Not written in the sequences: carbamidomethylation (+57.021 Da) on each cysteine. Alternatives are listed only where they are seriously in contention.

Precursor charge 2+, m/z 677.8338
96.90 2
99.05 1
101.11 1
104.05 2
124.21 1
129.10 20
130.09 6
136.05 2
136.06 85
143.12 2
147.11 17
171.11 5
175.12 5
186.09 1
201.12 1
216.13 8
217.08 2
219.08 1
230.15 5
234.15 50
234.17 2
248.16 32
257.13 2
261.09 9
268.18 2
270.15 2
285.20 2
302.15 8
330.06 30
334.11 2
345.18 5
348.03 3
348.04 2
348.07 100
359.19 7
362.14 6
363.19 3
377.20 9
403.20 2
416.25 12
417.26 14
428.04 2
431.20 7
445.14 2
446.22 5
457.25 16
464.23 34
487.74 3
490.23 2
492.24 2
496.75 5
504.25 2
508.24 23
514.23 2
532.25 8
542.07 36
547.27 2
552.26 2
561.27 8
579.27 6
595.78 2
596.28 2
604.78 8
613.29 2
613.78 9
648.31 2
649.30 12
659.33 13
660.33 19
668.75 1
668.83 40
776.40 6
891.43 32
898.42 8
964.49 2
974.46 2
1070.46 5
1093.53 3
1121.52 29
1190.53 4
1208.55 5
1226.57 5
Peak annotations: 101.11 is a1; 129.10 is y1-H2O; 130.09 is y1-NH3; 147.11 is y1; 216.13 is y2-H2O; 217.08 is internal DT; 234.15 is y2; 268.18 is b2-NH3; 285.20 is b2; 345.18 is y3-H2O; 363.19 is y3; 446.22 is b8²⁺; 457.25 is b4; 464.23 is y4; 487.74 is b9-H2O²⁺; 496.75 is b9²⁺; 552.26 is b10-H2O²⁺; 561.27 is b10²⁺; 579.27 is y5; 595.78 is b11-H2O²⁺; 596.28 is b11-H2O²⁺ 13C; 604.78 is b11²⁺; 613.78 is y11²⁺; 659.33 is b6-H2O; 660.33 is y6-H2O; 668.83 is parent-H2O²⁺; 776.40 is b7; 891.43 is b8; 898.42 is y8; 974.46 is b9-H2O; 1070.46 is y10; 1093.53 is a10; 1121.52 is b10; 1190.53 is b11-H2O; 1208.55 is b11; 1226.57 is y11
Putative peptide: KRGDGYVDTESK
Probability: 99%
Calculated mass: 1353.6525 Da | Intensity explained: 46% | Backbone bonds with an ion: 8 of 11 | From protein: Selenoprotein W (Selenow, P63300) | Location: 61-72 | Precursor neutral mass: 1353.653 Da

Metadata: The sample derives from Mus musculus. Recorded for this sample: material: primary hepatocytes; genotype: liver-specific Cluh knockout. The peptides come from proteins digested with trypsin. Fragmentation: HCD; instrument: Q Exactive.